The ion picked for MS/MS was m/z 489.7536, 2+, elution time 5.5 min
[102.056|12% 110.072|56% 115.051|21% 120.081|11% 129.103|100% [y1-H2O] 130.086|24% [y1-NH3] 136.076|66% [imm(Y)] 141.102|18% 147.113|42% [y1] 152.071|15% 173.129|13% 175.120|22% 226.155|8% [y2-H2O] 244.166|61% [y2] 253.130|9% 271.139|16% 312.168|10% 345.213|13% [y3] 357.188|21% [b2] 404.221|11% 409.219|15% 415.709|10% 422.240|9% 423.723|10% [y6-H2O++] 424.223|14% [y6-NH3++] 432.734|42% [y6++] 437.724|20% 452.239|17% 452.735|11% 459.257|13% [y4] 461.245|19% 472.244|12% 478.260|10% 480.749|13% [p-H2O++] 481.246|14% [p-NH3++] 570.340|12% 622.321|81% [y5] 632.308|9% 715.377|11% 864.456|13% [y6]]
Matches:
1) NK(+114.04)YNTPK | 0.99
Chemical formula: C42H67N13O14
Calculated monoisotopic mass: 977.4930 Da
Error: -0.4 ppm
Matched intensity: 59%
Bond coverage: 6 of 6

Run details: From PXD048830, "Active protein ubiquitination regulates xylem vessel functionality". organism=Arabidopsis thaliana. Recorded for this sample: material: seedling; treatment: dexamethasone (DEX); dose: 10 uM; time: 6 h; medium: Murashige and Skoog medium; extract: ubiquitin remnant (K-ε-GG) peptide immunoprecipitation. The enzyme used for digestion was trypsin. Setup: Q Exactive Plus, HCD.